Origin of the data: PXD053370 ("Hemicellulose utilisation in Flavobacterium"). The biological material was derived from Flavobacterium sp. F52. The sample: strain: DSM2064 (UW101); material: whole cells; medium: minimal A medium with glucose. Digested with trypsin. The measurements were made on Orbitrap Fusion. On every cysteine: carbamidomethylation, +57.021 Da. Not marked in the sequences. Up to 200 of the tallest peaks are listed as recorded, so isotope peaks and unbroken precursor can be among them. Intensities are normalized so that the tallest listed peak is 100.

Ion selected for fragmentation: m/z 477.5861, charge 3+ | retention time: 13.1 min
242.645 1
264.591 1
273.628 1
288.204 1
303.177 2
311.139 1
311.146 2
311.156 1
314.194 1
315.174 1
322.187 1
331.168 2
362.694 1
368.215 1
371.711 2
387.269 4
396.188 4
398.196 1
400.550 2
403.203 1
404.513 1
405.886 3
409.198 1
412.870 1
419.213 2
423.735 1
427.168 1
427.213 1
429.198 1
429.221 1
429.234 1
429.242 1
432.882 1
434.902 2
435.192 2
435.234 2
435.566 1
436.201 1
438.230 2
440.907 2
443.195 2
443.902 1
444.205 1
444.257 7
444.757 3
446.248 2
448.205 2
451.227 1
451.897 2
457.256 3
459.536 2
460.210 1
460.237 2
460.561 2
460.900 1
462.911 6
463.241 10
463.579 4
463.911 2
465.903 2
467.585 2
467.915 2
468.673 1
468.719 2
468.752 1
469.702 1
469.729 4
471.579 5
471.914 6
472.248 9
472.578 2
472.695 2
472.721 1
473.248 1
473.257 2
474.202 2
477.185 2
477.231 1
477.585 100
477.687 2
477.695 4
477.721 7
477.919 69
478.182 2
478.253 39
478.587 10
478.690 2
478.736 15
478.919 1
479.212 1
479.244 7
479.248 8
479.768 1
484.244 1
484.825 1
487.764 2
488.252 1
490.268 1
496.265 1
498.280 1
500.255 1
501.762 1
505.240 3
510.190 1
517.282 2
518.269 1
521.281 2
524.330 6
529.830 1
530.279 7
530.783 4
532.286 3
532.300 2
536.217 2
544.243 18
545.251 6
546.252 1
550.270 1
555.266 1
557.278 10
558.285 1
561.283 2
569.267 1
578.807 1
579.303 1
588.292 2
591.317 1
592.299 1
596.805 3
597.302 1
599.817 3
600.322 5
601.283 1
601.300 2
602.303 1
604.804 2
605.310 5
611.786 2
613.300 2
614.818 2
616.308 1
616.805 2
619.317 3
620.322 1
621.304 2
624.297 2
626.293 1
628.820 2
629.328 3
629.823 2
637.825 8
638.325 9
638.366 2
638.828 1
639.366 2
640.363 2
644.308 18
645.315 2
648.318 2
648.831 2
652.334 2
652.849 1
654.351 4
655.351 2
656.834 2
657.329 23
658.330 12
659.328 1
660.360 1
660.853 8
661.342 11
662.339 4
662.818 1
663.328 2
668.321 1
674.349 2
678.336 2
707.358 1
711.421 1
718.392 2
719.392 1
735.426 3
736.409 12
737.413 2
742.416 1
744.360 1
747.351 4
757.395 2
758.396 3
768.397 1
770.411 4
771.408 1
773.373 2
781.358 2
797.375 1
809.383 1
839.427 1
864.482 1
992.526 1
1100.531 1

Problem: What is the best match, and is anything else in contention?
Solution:
1. TNRGDLLSGGERR (99%)

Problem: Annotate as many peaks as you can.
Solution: y4 = 517.282, y6 = 661.342, y6^2 = 331.168, y8^2 = 444.257, y9^2 = 501.762, y10^2 = 530.279, y11^3 = 405.886, y12^3 = 443.902, b4 = 429.221, b5 = 544.243, b6 = 657.329, b7 = 770.411, b11 = 1100.531, b12^2 = 628.820, y2-NH3 = 314.194, y4-NH3 = 500.255, y5-NH3 = 557.278, y6-NH3 = 644.308, y7-NH3 = 757.395, y10-H2O^2 = 521.281, y11-NH3^2 = 599.817, y12-NH3^2 = 656.834, b8-H2O = 839.427, a7 = 742.416, precursor-H2O^3 = 471.579, precursor-NH3^3 = 471.914, precursor^3 = 477.585, int. DLLS = 429.234, int. NRGD = 443.195, y8^2 M+1 = 444.757, precursor-NH3^3 M+1 = 472.248, precursor-NH3^3 M+2 = 472.578, y10^2 M+1 = 530.783, b5 M+1 = 545.251, b5 M+2 = 546.252, y5-NH3 M+1 = 558.285, y6-NH3 M+1 = 645.315, b6 M+1 = 658.330, b6 M+2 = 659.328, y6 M+1 = 662.339, b7 M+1 = 771.408